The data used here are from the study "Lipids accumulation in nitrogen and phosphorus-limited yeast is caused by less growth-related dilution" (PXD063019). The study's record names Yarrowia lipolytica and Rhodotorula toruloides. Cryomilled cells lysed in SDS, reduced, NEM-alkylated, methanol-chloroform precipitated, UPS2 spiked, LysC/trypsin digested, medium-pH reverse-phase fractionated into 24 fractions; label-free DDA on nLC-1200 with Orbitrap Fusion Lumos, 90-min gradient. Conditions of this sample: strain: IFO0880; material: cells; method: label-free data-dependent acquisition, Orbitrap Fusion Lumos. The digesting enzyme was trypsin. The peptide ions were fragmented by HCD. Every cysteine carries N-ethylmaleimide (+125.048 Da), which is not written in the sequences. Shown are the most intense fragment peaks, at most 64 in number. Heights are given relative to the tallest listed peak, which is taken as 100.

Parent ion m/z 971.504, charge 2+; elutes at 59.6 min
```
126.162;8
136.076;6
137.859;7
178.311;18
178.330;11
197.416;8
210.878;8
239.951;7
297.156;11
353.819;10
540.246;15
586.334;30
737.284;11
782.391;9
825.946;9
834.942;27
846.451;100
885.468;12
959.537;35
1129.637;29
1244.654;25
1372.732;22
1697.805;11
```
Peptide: TATPAQQDGLLPYPAAATR (90%)
PTMs: none
Theoretical neutral mass: 1940.9956 Da
Matched intensity: 69%
Bond coverage: 7 of 18
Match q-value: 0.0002
Protein match: Uncharacterized protein (FGENESH: predicted gene_6.253, A0A0K3CG27)
Residues: 2-20
Species: Rhodotorula toruloides
Measured neutral mass: 1940.993 Da
Stretches of unproven order: T1-A2, P4-Q6, Q7-D8, G9-L10, P12-Y13, P14-R19
Peaks accounted for: imm(Y) (136.076), int(PAQ) (297.156), int(PAQQD) (540.246), y6 (586.334), y16-H2O^2 (825.946), y16^2 (834.942), y8 (846.451), y17^2 (885.468), y9 (959.537), y11 (1129.637), y13 (1372.732)